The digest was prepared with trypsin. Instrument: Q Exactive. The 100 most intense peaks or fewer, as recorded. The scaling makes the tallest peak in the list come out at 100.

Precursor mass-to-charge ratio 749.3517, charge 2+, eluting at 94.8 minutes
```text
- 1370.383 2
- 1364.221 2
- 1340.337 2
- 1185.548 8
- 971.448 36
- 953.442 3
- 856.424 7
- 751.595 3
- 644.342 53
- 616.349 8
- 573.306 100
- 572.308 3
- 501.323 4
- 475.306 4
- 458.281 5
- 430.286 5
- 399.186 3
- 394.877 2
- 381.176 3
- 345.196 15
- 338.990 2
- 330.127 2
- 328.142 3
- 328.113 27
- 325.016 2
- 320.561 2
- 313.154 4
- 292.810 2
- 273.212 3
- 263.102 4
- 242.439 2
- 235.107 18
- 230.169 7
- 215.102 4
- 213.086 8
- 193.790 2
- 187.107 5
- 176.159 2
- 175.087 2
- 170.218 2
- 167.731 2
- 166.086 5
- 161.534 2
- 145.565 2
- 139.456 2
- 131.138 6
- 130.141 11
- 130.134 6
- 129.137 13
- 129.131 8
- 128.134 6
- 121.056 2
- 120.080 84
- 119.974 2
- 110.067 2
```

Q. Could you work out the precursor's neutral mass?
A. First m/z − 1.00728, then × 2: 1496.689 Da.

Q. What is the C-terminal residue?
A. The residue is phenylalanine (F).

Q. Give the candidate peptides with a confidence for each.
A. [TMT6plex]-DLDAPDDVDFF
Certainty: 99%
Next best: n/a

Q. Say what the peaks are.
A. 120.080 immonium F, 128.134 tag reporter, 129.131 tag reporter, 129.137 tag reporter, 130.134 tag reporter, 130.141 tag reporter, 131.138 tag reporter, 166.086 y1, 187.107 internal-DV-CO, 213.086 internal-PD, 215.102 internal-DV, 230.169 intact tag, 235.107 internal-DF-CO, 263.102 internal-DF, 313.154 y2, 328.113 internal-PDD, 330.127 internal-DDV, 345.196 b1, 430.286 a2, 458.281 b2, 573.306 b3, 616.349 a4, 644.342 b4, 856.424 b6, 953.442 b7-H2O, 971.448 b7, 1185.548 b9

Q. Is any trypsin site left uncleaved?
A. No site was missed.

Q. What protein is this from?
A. Serrate RNA effector molecule homolog (SRRT, Q9BXP5), residues 866 to 876.